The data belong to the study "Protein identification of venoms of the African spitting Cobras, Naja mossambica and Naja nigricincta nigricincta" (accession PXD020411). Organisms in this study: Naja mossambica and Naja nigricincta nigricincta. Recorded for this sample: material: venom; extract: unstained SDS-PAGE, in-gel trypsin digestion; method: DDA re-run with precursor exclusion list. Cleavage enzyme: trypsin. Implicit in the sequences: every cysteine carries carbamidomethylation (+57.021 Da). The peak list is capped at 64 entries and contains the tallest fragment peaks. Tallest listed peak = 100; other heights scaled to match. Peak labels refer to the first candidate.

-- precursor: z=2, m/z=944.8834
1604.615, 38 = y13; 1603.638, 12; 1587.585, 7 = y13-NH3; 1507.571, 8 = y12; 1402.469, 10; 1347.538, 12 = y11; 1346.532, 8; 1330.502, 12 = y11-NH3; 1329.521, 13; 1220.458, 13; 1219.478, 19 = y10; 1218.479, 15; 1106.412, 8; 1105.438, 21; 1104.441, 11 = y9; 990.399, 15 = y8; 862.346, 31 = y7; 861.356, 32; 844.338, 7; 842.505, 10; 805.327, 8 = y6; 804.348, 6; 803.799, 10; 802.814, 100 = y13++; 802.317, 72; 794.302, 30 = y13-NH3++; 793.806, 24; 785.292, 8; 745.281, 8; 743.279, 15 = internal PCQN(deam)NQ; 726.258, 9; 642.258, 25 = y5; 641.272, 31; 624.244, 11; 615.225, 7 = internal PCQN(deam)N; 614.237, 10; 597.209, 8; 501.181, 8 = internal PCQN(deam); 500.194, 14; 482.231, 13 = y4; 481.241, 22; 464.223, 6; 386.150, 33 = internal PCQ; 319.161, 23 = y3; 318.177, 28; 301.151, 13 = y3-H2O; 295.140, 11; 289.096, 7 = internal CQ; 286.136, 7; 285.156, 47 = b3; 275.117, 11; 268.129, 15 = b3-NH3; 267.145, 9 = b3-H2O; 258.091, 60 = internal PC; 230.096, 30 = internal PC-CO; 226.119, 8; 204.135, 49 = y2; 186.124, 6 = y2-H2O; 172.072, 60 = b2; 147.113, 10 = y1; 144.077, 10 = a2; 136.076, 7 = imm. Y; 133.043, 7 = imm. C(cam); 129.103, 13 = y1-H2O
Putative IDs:
1) NGLPCQN(deam)NQGYCYN(deam)GK 30%
2) NGLPCQN(deam)NQ(deam)GYCYNGK 20%
3) NGLPCQNN(deam)QGYCYN(deam)GK 20%
4) NGLPCQNN(deam)Q(deam)GYCYNGK 15%
Observed mass: 1887.752 Da